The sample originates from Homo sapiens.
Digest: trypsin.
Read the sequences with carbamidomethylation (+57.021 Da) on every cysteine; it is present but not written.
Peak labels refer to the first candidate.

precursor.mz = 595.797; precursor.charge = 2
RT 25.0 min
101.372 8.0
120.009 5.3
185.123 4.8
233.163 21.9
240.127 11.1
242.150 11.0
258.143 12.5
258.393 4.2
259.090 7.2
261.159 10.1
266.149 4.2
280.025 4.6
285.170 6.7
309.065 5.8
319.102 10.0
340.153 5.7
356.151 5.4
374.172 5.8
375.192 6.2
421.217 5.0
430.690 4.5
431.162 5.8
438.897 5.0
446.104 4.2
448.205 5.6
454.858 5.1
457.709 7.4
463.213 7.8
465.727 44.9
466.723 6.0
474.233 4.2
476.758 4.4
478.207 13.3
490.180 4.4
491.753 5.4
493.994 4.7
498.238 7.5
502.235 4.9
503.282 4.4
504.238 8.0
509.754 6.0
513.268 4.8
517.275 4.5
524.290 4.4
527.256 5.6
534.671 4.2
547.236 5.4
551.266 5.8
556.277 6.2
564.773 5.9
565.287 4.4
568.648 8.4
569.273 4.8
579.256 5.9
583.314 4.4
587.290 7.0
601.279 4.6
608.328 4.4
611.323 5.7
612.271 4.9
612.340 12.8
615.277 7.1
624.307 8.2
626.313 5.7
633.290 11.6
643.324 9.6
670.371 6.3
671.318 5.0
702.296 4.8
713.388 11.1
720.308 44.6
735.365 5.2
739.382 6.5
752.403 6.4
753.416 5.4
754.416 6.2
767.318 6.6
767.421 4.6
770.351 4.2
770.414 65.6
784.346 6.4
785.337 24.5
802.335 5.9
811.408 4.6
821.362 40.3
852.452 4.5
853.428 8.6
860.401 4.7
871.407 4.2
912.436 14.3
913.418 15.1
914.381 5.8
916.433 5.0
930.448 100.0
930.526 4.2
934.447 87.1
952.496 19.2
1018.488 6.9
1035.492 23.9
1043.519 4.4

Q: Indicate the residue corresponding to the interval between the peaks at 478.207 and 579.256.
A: Observed difference: 101.049. Matching residue: threonine (T). Residue mass: 101.048.

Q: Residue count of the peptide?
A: A total of 10 residues.

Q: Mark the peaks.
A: y8 (930.448), y7 (770.414), y8 2+ (465.727), a2 (233.163), y8-NH3 (913.418), y8-H2O (912.436), b4 (478.207), y5 (612.340), y6 (713.388), b2 (261.159), internal CGT (319.102), parent-NH3 2+ (587.290), y7-H2O (752.403), b5 (579.256), y9-H2O 2+ (513.268), y9 (1043.519)

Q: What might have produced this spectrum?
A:
- FICGTQSIHK, strong

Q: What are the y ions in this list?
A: y5, y6, y7, y8 and y9.

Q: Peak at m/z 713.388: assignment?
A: m/z 713.388 is identified as y6, representing the last 6 residues (TQSIHK), charge 1+.

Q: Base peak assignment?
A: m/z 930.448 is due to y8, that is, the last 8 residues (CGTQSIHK), charge 1+.